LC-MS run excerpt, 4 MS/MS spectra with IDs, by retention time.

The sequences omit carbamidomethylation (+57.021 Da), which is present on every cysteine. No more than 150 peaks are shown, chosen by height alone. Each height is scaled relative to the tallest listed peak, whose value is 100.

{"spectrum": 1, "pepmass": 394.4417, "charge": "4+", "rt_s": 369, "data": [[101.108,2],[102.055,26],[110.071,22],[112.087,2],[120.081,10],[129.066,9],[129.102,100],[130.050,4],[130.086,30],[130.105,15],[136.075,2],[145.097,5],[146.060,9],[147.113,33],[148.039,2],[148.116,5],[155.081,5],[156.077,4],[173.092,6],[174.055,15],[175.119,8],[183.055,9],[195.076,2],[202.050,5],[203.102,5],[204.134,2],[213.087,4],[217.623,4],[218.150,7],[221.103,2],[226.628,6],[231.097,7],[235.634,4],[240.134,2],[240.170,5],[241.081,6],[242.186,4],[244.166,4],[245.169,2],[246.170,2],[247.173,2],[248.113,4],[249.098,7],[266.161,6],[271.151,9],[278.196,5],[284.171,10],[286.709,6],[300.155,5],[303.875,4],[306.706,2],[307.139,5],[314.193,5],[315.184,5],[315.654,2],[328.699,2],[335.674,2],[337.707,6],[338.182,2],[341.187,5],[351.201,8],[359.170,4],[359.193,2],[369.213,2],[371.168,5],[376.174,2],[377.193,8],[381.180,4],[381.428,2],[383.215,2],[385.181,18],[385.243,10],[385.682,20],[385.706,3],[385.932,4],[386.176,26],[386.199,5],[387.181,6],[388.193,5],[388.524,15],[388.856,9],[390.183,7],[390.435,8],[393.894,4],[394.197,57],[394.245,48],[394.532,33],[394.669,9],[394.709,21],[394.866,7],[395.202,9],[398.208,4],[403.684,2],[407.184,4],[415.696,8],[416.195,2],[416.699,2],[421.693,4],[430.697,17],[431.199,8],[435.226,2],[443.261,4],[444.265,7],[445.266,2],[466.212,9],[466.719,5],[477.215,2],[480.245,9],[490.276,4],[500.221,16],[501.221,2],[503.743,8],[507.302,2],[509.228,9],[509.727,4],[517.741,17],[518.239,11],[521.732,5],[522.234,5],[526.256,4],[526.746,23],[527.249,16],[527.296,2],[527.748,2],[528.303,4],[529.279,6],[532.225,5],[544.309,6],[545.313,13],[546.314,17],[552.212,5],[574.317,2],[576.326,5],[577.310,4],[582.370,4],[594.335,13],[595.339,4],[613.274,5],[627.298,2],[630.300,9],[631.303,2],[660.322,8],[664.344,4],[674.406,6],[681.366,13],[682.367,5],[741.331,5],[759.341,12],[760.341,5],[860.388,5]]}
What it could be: {"KKEEEATEW(diox)QHK": "90%"}
Elemental formula: C67H103N19O25
Precursor mass error: +0.3 ppm
Matched intensity: 29%
Bonds covered: 7 of 11
Observed mass: 1573.738 Da
Fragment matches: a1 (101.11), immonium E (102.06), immonium H (110.07), b2++ (129.10), y1-NH3 (130.09), y1 (147.11), y1 iso1 (148.12), b2-NH3 (240.17), y2-H2O (266.16), y2 (284.17), y4-NH3++ (307.14), y4++ (315.65), b3-NH3 (369.21), y5-H2O++ (371.17), p-NH3++++ (390.18), p-NH3++++ iso1 (390.44), y6-H2O++ (421.69), y6++ (430.70), y6++ iso1 (431.20), y7++ (466.21), y8-H2O++ (521.73), y8-H2O++ iso1 (522.23), y4-NH3 (613.27), b5-NH3 (627.30), y4 (630.30), y4 iso1 (631.30), y5-H2O (741.33), y5 (759.34), y5 iso1 (760.34), y6 (860.39)

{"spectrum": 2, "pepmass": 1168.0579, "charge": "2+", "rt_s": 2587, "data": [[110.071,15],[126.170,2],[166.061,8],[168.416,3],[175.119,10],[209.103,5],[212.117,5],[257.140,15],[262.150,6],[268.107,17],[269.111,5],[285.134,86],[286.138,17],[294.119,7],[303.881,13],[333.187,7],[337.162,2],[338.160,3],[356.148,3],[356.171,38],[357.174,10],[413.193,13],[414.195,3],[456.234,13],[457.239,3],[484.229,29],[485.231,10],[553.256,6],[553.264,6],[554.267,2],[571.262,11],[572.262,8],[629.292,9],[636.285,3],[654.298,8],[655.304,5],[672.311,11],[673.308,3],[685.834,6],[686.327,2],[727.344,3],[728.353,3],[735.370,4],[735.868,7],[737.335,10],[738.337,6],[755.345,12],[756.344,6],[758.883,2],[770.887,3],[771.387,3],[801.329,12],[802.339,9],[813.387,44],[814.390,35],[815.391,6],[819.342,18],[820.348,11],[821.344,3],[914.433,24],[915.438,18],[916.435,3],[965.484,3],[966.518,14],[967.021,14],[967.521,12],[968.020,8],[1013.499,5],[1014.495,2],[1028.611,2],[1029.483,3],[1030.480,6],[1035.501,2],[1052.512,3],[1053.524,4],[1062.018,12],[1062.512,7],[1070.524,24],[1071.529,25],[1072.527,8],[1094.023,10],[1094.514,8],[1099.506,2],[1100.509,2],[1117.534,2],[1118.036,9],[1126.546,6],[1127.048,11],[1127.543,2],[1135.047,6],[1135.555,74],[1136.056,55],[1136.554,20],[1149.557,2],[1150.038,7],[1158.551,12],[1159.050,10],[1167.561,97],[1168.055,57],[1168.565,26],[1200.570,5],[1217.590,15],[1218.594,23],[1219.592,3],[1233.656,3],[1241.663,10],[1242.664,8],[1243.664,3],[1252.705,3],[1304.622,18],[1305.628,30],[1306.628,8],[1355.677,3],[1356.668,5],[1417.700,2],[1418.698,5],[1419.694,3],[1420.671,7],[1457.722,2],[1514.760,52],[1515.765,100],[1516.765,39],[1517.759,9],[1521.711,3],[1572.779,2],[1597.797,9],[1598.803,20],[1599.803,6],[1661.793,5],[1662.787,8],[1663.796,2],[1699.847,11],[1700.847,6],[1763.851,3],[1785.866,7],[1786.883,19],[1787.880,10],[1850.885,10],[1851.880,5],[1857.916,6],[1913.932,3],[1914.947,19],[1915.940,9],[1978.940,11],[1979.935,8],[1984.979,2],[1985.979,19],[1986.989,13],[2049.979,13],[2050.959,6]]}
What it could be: {"FHAGASTM(ox)PLSFGVTPYGYASR as its M+2 isotope": "99%"}
Elemental formula: C106H153N27O31S
Matched intensity: 67%
Bonds covered: 17 of 21
Observed mass: 2334.101 Da (M+2 peak)
Fragment matches: immonium H (110.07), y1 (175.12), internal HA (209.10), a2 (257.14), y2 (262.15), b2 (285.13), b2 iso1 (286.14), y3 (333.19), internal HAGA (337.16), b3-H2O (338.16), b3 (356.17), b3 iso1 (357.17), b4 (413.19), b4 iso1 (414.20), a5 (456.23), a5 iso1 (457.24), b5 (484.23), b5 iso1 (485.23), b6-H2O (553.26), b6 (571.26), b6 iso1 (572.26), b7-H2O (654.30), b7-H2O iso1 (655.30), b7 (672.31), b8-CH4SO (755.35), b8-CH4SO iso1 (756.34), b8-H2O (801.33), b8-H2O iso1 (802.34), y7 (813.39), y7 iso1 (814.39), y7 iso2 (815.39), b8 (819.34), b8 iso1 (820.35), y8 (914.43), y8 iso1 (915.44), y8 iso2 (916.44), b10-CH4SO (965.48), y9 (1013.50), y9 iso1 (1014.50), b10 (1029.48), b10 iso1 (1030.48), y10-H2O (1052.51), y10-H2O iso1 (1053.52), y10 (1070.52), y10 iso1 (1071.53), y10 iso2 (1072.53), p-CH4SO++ (1135.05), p-CH4SO++ iso1 (1135.56), p-CH4SO++ iso2 (1136.06), p-CH4SO++ iso3 (1136.55), y11-NH3 (1200.57), y11 (1217.59), y11 iso1 (1218.59), y11 iso2 (1219.59), y12 (1304.62), y12 iso1 (1305.63), y12 iso2 (1306.63), b14-CH4SO (1355.68), y13 (1417.70), y13 iso1 (1418.70), y13 iso2 (1419.69), y14 (1514.76), y14 iso1 (1515.77), y14 iso2 (1516.77), y14 iso3 (1517.76), y15-CH4SO (1597.80), y15-CH4SO iso1 (1598.80), y15-CH4SO iso2 (1599.80), y15 (1661.79), y15 iso1 (1662.79), y15 iso2 (1663.80), y17-CH4SO (1785.87), y17-CH4SO iso1 (1786.88), y17-CH4SO iso2 (1787.88), y19-CH4SO (1913.93), y19-CH4SO iso1 (1914.95), y19-CH4SO iso2 (1915.94), y20-CH4SO (1984.98), y20-CH4SO iso1 (1985.98), y20-CH4SO iso2 (1986.99)

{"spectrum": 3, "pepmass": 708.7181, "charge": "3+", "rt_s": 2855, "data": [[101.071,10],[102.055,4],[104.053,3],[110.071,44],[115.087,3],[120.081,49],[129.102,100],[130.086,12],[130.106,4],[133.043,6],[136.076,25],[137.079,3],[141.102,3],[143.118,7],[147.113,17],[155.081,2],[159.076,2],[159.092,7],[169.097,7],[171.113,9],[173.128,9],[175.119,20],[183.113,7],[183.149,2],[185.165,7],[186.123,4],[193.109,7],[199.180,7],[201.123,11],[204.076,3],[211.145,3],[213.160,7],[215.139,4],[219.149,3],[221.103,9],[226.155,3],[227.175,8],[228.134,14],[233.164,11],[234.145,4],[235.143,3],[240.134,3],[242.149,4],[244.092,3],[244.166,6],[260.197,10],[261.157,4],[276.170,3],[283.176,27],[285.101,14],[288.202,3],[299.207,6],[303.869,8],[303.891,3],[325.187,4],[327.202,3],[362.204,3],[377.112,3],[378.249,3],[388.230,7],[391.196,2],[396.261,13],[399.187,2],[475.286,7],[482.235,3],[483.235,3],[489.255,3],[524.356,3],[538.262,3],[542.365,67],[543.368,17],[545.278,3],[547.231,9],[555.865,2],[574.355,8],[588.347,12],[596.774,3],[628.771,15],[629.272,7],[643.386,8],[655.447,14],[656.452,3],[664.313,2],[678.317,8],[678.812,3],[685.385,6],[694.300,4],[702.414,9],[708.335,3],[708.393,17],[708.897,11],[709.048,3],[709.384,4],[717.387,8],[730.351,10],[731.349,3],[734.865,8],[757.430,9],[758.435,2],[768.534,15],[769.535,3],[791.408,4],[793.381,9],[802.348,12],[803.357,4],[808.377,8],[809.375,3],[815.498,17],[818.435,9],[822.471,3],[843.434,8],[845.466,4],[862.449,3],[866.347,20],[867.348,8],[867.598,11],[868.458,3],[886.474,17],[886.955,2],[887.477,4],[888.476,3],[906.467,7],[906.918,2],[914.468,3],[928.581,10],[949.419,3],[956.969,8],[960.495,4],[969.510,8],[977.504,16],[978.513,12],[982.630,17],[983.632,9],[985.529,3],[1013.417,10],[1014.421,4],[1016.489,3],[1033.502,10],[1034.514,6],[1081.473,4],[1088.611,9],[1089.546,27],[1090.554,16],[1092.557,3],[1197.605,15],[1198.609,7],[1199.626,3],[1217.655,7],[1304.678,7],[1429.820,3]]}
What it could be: {"HM(ox)YVFGDFKDVLIPGKLK as its M+1 isotope": "98%"}
Elemental formula: C101H155N23O25S
Matched intensity: 47%
Bonds covered: 12 of 17
Observed mass: 2123.132 Da (M+1 peak)
Fragment matches: immonium M (104.05), immonium H (110.07), immonium F (120.08), y1-H2O (129.10), y1-NH3 (130.09), y1-H2O iso1 (130.11), immonium Y (136.08), immonium Y iso1 (137.08), y1 (147.11), b2-CH4SO (221.10), y2 (260.20), internal PGK (283.18), b2 (285.10), internal GKL (299.21), internal DFK (391.20), internal IPGK (396.26), b4-CH4SO (483.24), y5 (542.37), y5 iso1 (543.37), b4 (547.23), y10++ (555.87), b10++ (628.77), b10++ iso1 (629.27), y6 (655.45), y6 iso1 (656.45), b11++ (678.32), b11++ iso1 (678.81), b5 (694.30), y7 (768.53), y7 iso1 (769.54), b7-CH4SO (802.35), b7-CH4SO iso1 (803.36), b7 (866.35), b7 iso1 (867.35), y8 (867.60), b8-CH4SO (949.42), y9 (982.63), y9 iso1 (983.63), b8 (1013.42), b8 iso1 (1014.42), y13 (1429.82)

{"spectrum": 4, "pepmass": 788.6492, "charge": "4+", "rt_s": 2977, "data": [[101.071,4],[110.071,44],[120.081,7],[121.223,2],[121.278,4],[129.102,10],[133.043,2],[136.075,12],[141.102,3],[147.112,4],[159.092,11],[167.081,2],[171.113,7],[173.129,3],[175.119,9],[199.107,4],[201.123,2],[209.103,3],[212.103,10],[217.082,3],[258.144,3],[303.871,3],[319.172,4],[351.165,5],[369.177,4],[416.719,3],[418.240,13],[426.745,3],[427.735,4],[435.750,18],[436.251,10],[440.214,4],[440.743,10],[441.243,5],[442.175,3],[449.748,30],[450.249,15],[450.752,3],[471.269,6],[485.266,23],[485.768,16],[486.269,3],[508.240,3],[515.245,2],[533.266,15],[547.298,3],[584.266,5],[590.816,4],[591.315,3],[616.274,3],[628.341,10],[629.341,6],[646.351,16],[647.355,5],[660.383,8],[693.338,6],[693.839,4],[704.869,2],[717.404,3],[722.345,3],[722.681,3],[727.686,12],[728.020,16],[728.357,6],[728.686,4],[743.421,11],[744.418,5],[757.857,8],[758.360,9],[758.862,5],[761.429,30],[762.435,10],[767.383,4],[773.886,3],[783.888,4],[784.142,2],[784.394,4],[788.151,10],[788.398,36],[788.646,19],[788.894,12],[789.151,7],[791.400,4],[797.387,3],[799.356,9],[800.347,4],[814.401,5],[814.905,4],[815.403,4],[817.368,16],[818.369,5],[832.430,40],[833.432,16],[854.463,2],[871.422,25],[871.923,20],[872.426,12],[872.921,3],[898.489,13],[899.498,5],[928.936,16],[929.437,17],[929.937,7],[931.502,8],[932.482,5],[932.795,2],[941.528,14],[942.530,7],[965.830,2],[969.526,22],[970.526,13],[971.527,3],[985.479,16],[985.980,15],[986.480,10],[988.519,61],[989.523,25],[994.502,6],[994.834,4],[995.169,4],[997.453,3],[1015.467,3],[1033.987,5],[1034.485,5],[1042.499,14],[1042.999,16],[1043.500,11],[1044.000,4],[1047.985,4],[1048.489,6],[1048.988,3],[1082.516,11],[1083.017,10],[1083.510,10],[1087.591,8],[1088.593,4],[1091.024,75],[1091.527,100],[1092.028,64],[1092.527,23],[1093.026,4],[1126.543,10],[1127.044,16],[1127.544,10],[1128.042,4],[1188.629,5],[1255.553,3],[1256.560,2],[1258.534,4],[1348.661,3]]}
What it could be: {"YRNIITHAPNLDNIELYWNSYNNRR as its M+2 isotope": "99%"}
Elemental formula: C140H209N43O41
Matched intensity: 68%
Bonds covered: 13 of 24
Observed mass: 3150.568 Da (M+2 peak)
Fragment matches: immonium H (110.07), immonium Y (136.08), immonium W (159.09), y1 (175.12), internal HA (209.10), internal PN (212.10), internal PNLD (440.21), b7-H2O++ (440.74), b7-H2O++ iso1 (441.24), b7++ (449.75), b7++ iso1 (450.25), b7++ iso2 (450.75), b8++ (485.27), b8++ iso1 (485.77), b8++ iso2 (486.27), b4 (547.30), b10++ (590.82), b10++ iso1 (591.32), b5 (660.38), y10++ (693.34), y10++ iso1 (693.84), b12++ (704.87), y17+++ (727.69), y17+++ iso1 (728.02), y17+++ iso2 (728.36), y17+++ iso3 (728.69), b6-H2O (743.42), b6-H2O iso1 (744.42), y11++ (757.86), y11++ iso1 (758.36), y11++ iso2 (758.86), b6 (761.43), b6 iso1 (762.44), p-NH3++++ (783.89), p-NH3++++ iso1 (784.14), p-NH3++++ iso2 (784.39), p++++ (788.15), p++++ iso1 (788.40), p++++ iso2 (788.65), p++++ iso3 (788.89), y12++ (814.40), y12++ iso1 (814.91), y12++ iso2 (815.40), y13++ (871.42), y13++ iso1 (871.92), y13++ iso2 (872.43), y13++ iso3 (872.92), b7 (898.49), b7 iso1 (899.50), y14++ (928.94), y14++ iso1 (929.44), y14++ iso2 (929.94), a8 (941.53), a8 iso1 (942.53), b8 (969.53), b8 iso1 (970.53), b8 iso2 (971.53), y15++ (985.48), y15++ iso1 (985.98), y15++ iso2 (986.48), y16-NH3++ (1033.99), y16-NH3++ iso1 (1034.49), y16++ (1042.50), y16++ iso1 (1043.00), y16++ iso2 (1043.50), y16++ iso3 (1044.00), y17-NH3++ (1082.52), y17-NH3++ iso1 (1083.02), y17-NH3++ iso2 (1083.51), y17++ (1091.02), y17++ iso1 (1091.53), y17++ iso2 (1092.03), y17++ iso3 (1092.53), y18++ (1126.54), y18++ iso1 (1127.04), y18++ iso2 (1127.54), y18++ iso3 (1128.04), y9-NH3 (1255.55), y9-NH3 iso1 (1256.56)

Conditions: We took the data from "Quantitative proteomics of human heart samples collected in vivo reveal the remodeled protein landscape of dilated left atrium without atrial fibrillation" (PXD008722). Sampled organism(s): Homo sapiens. Sample details: material: right atrium biopsy; clinical group: mitral valve regurgitation; fraction: 6. The protease here was trypsin. For these measurements the instrument was Q Exactive and fragmentation was done by HCD.